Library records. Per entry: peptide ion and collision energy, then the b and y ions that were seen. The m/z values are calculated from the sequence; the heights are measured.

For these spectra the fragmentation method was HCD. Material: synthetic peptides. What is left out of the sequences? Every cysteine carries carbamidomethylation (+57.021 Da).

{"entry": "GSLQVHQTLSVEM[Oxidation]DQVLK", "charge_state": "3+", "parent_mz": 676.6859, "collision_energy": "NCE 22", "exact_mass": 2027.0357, "mz": [147.113, 260.197, 359.265, 375.197, 426.222, 439.718, 482.764, 489.252, 526.280, 532.768, 575.814, 602.351, 640.336, 713.853, 749.386, 750.389, 772.393, 821.927, 835.396, 851.437, 878.429, 884.930, 885.956, 941.472, 942.498, 964.521, 977.497, 1051.553, 1064.529], "height": [31, 23, 5, 4, 5, 24, 26, 31, 36, 34, 19, 10, 19, 6, 35, 12, 16, 22, 10, 20, 100, 29, 20, 21, 21, 30, 36, 20, 85], "ion": ["y1", "y2", "y3", "y6++", "b8++", "y7++", "b9++", "y8++", "b10++", "y9++", "b11++", "y5", "b12++", "b13++", "y6", "b7", "y13++", "y14++", "b15++", "b8", "y7", "b16++", "y15++", "b17++", "y16++", "b9", "y8", "b10", "y9"]}

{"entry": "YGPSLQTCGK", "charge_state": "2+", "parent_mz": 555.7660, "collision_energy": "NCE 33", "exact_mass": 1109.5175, "mz": [147.113, 204.134, 221.092, 364.165, 445.724, 465.213, 474.234, 593.271, 706.355, 793.387, 890.440, 947.461], "height": [2, 5, 9, 8, 100, 20, 15, 17, 19, 28, 14, 16], "ion": ["y1", "y2", "b2", "y3", "y8++", "y4", "y9++", "y5", "y6", "y7", "y8", "y9"]}

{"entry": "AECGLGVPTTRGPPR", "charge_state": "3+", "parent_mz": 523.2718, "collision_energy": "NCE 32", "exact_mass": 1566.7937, "mz": [175.119, 201.087, 361.118, 369.224, 418.139, 426.246, 441.251, 490.785, 519.296, 531.223, 575.838, 582.347, 604.349, 684.364, 748.886, 881.495], "height": [2, 14, 5, 1, 2, 3, 38, 9, 100, 1, 29, 2, 91, 94, 2, 4], "ion": ["y1", "b2", "b3", "y3", "b4", "y4", "y8++", "y9++", "y10++", "b5", "y11++", "y5", "y12++", "y13++", "y14++", "y8"]}

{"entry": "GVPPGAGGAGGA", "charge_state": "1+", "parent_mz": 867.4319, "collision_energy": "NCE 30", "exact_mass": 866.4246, "mz": [254.150, 351.203, 389.178, 408.224, 460.215, 479.261, 517.237, 536.283, 593.304, 614.289, 664.341, 721.363, 778.384], "height": [4, 2, 4, 2, 4, 5, 3, 3, 3, 100, 5, 3, 3], "ion": ["b3", "b4", "y6", "b5", "y7", "b6", "y8", "b7", "b8", "y9", "b9", "b10", "b11"]}

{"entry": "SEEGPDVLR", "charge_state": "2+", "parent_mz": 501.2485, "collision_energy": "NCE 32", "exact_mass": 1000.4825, "mz": [175.119, 217.082, 288.203, 300.179, 328.690, 346.124, 387.271, 403.146, 502.298, 599.351, 656.373, 785.415, 914.458], "height": [14, 69, 20, 16, 6, 6, 22, 1, 9, 38, 100, 100, 1], "ion": ["y1", "b2", "y2", "y5++", "y6++", "b3", "y3", "b4", "y4", "y5", "y6", "y7", "y8"]}

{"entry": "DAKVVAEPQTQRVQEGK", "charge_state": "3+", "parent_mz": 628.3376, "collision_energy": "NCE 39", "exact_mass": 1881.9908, "mz": [147.113, 187.071, 204.134, 315.166, 333.177, 414.235, 461.235, 473.259, 513.303, 537.289, 560.304, 584.340, 585.815, 650.336, 685.855, 713.383, 716.405, 735.389, 784.923, 810.436, 844.464, 945.511, 1073.570, 1167.600, 1170.623, 1299.665, 1370.702], "height": [35, 11, 43, 35, 12, 54, 6, 4, 7, 6, 8, 3, 100, 8, 12, 6, 11, 18, 10, 3, 12, 37, 12, 3, 62, 5, 8], "ion": ["y1", "b2", "y2", "b3", "y3", "b4", "y4", "y8++", "b5", "y9++", "y5", "b6", "y10++", "y11++", "y12++", "b7", "y6", "y13++", "y14++", "b8", "y7", "y8", "y9", "b11", "y10", "y11", "y12"]}

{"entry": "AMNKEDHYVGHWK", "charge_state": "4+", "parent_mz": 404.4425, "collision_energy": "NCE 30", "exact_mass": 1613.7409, "mz": [147.113, 203.085, 235.629, 309.493, 313.674, 333.192, 347.835, 395.206, 413.679, 433.547, 463.735, 470.251, 471.562, 490.219, 515.242, 521.249, 527.273, 574.265, 585.770, 626.341, 649.817, 706.839, 789.404, 826.351, 926.463, 1041.490], "height": [52, 22, 13, 16, 4, 100, 13, 20, 14, 10, 24, 21, 50, 4, 29, 12, 97, 5, 36, 83, 45, 26, 55, 4, 5, 5], "ion": ["y1", "b2", "y3++", "y7+++", "y5++", "y2", "y8+++", "y6++", "b7++", "y10+++", "y7++", "y3", "y11+++", "b12+++", "y12+++", "y8++", "y4", "b5", "y9++", "y5", "y10++", "y11++", "y6", "b7", "y7", "y8"]}

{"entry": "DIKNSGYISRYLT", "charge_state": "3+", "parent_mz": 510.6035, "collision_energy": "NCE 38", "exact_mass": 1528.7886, "mz": [120.066, 229.118, 233.150, 279.648, 308.158, 471.256, 552.314, 558.288, 567.799, 615.310, 639.346, 649.330, 651.346, 752.430, 778.373, 915.493, 1059.547], "height": [35, 7, 3, 1, 3, 6, 8, 3, 7, 15, 100, 1, 7, 42, 9, 5, 1], "ion": ["y1", "b2", "y2", "b5++", "b6++", "b4", "y4", "b5", "b10++", "b6", "y5", "b11++", "y11++", "y6", "b7", "y7", "y9"]}

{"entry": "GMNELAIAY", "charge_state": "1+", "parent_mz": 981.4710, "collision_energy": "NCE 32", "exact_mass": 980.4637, "mz": [182.081, 189.069, 253.118, 303.112, 366.202, 432.155, 437.239, 545.239, 616.276, 729.360, 800.397], "height": [8, 21, 27, 69, 3, 94, 3, 48, 100, 13, 3], "ion": ["y1", "b2", "y2", "b3", "y3", "b4", "y4", "b5", "b6", "b7", "b8"]}

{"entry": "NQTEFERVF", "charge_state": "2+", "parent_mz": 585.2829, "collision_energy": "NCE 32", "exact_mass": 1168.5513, "mz": [166.086, 243.109, 265.155, 344.156, 421.256, 550.298, 697.367, 826.409, 905.411, 927.457, 1055.516], "height": [8, 31, 2, 4, 13, 18, 46, 43, 2, 100, 1], "ion": ["y1", "b2", "y2", "b3", "y3", "y4", "y5", "y6", "b7", "y7", "y8"]}

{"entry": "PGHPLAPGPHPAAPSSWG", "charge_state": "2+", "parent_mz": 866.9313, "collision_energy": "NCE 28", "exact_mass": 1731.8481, "mz": [292.140, 389.193, 502.277, 533.235, 565.299, 573.314, 600.817, 692.860, 721.365, 736.376, 772.362, 789.894, 829.415, 961.500, 1129.590, 1160.548, 1200.627, 1231.585, 1441.722], "height": [100, 14, 23, 49, 12, 57, 21, 10, 18, 15, 32, 23, 23, 36, 18, 75, 47, 24, 88], "ion": ["b3", "b4", "b5", "y5", "b12++", "b6", "b13++", "b15++", "y15++", "b16++", "y8", "y16++", "b17++", "b10", "b12", "y12", "b13", "y13", "y15"]}